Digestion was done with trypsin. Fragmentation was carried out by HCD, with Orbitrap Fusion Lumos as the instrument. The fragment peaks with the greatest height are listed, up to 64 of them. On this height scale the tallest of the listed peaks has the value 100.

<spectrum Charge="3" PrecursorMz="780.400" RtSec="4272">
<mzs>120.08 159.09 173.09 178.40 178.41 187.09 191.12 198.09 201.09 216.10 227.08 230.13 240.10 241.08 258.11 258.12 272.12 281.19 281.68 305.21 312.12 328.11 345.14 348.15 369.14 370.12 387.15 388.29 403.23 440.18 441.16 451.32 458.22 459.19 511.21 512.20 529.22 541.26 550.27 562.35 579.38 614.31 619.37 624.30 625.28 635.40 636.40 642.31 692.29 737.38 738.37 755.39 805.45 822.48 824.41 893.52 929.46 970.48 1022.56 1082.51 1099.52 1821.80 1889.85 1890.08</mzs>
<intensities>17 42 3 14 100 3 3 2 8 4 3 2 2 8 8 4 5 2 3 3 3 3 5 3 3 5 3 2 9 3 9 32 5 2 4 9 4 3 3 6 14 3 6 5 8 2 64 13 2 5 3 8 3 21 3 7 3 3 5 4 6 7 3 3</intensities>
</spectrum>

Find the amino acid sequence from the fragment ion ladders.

Precursor record: m/z 780.400 | charge 3+ | neutral mass 2338.178 Da.

Starting from water plus a proton (19.018), the y series reads from the C-terminus:
y1 451.32: +432.30 = K(+304.21)
y2 579.38: +128.06 = Q
y3 636.40: +57.02 = G
y4 822.48: +186.08 = W
y5 893.52: +71.04 = A
y6 1022.56: +129.04 = E
Gap from the last y ion to MH+: 1316.63 = a gap, left open

Take a proton (1.007) as the start and read the b series from the N-terminus:
b2 258.11: +257.10 = perhaps A + W, or C(+57.02) + P, or E + Q (order unknown)
b3 387.15: +129.04 = E
b5 529.22: +142.07 = tentatively A + A
b6 642.31: +113.09 = L/I
b7 755.39: +113.08 = L/I
b9 970.48: +215.09 = perhaps N + T, or Q + S (order unknown)
b10 1099.52: +129.04 = E

b 1099.52 plus y 1022.56 differs from the neutral mass plus two protons by 218.11 = perhaps A + F (order unknown)

Reading, N- to C-terminus: [gap 257.10]E[gap 142.07]LL[gap 215.09]E[gap 218.11]EAWGQK(tmtpro) (unresolved stretches are given as masses). Any L could be I.

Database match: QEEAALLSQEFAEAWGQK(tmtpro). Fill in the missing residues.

257.10 Da is QE, whose residues add up to 257.101.
142.07 Da is AA, whose residues add up to 142.074.
215.09 Da is SQ, whose residues add up to 215.091.
218.11 Da is FA, whose residues add up to 218.106.
Calculated mass 2338.177 Da; observed 2338.178 Da.

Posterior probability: 99%
Explained peaks: y1 at 451.32, y2 at 579.38, y3 at 636.40, y4 at 822.48, y5 at 893.52, y6 at 1022.56, b2 at 258.11, b3 at 387.15, b5 at 529.22, b6 at 642.31, b7 at 755.39, b9 at 970.48, b10 at 1099.52, y2-NH3 at 562.35, y2-NH3^2+ at 281.68, y3-NH3 at 619.37, y4-NH3 at 805.45, y4-NH3^2+ at 403.23, b2-H2O at 240.10, b2-NH3 at 241.08, b3-H2O at 369.14, b3-NH3 at 370.12, b4-H2O at 440.18, b4-NH3 at 441.16, b5-H2O at 511.21, b5-NH3 at 512.20, b6-H2O at 624.30, b6-NH3 at 625.28, b7-H2O at 737.38, b7-NH3 at 738.37, b8-H2O at 824.41, a6 at 614.31, internal EA-CO at 173.09, internal SQ-H2O at 198.09, internal EA at 201.09, internal SQ at 216.10, internal AW-CO at 230.13, internal AW at 258.12, internal EAA at 272.12, internal SQE at 345.14, internal EFA at 348.15, internal LSQE at 458.22, immonium F at 120.08, immonium W at 159.09, cleaved tag at 305.21